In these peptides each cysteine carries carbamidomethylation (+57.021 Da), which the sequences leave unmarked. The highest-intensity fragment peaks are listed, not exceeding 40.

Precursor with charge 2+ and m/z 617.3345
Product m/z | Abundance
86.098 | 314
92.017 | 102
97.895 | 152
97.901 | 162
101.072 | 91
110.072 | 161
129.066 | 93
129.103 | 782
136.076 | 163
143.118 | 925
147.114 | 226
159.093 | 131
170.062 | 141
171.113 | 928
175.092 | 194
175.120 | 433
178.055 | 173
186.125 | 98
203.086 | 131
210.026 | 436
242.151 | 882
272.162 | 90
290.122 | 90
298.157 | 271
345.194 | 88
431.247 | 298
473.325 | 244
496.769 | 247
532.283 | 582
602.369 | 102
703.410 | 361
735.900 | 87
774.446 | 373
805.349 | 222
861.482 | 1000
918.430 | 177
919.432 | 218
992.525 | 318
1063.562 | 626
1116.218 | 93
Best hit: AVAMSATEGLKR, probability 0.99
Theoretical neutral mass: 1232.6547 Da
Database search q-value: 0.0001
Species: Arabidopsis thaliana
Measured neutral mass: 1232.654 Da
Order not shown by the fragments: A1-V2, G9-K11
Ion assignments:
y1	175.12
y4	473.33
y5	602.37
y6	703.41
y7	774.45
y8	861.48
y8++	431.25
y9	992.53
y9++	496.77
y10	1063.56
y10++	532.28
b2	171.11
b3	242.15
a2	143.12
internal-AM-CO	175.09
internal-AM	203.09
imm(L/I)	86.10

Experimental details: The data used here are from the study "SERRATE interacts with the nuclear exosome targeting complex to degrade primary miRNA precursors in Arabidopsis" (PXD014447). Sample species: Arabidopsis thaliana. Protease: trypsin. Note that the instrument was Q Exactive.